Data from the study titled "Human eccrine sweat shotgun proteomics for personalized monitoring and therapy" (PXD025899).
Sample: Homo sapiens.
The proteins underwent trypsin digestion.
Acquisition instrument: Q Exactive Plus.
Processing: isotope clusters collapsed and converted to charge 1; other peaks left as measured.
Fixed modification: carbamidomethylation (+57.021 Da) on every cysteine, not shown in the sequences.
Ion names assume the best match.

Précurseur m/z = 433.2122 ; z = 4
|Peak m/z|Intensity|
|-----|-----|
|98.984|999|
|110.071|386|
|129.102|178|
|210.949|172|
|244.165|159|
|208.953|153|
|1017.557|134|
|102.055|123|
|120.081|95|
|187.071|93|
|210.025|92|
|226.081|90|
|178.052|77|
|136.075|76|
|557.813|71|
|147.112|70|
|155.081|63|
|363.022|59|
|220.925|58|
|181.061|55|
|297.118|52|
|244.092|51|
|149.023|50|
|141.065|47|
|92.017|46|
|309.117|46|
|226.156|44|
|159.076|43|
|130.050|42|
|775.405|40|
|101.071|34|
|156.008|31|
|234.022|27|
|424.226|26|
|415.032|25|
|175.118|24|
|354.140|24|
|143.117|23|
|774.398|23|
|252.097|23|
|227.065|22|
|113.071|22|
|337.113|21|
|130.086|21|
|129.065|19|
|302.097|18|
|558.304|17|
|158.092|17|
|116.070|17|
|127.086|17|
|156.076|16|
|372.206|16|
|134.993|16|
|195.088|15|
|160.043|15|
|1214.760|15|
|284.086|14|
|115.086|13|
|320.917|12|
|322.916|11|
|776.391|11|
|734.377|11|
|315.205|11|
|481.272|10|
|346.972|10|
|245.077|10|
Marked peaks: {"147.112": "y(1)", "244.165": "y(2)", "774.398": "y(8)", "187.071": "b(2)", "244.092": "b(3)", "129.102": "y(1)-H2O", "130.086": "y(1)-NH3", "226.156": "y(2)-H2O", "226.081": "b(3)-H2O", "102.055": "a(1)", "159.076": "a(2)"}
Sequences that fit:
- EGGEARPCVGDSAVTPK (high)
Modifications: only the fixed ones
Formula: C70H116N22O27S
Calculated mass: 1728.8101 Da
Source protein: Ectopic P granules protein 5 homolog (EPG5, Q9HCE0)
Protein positions: 105-121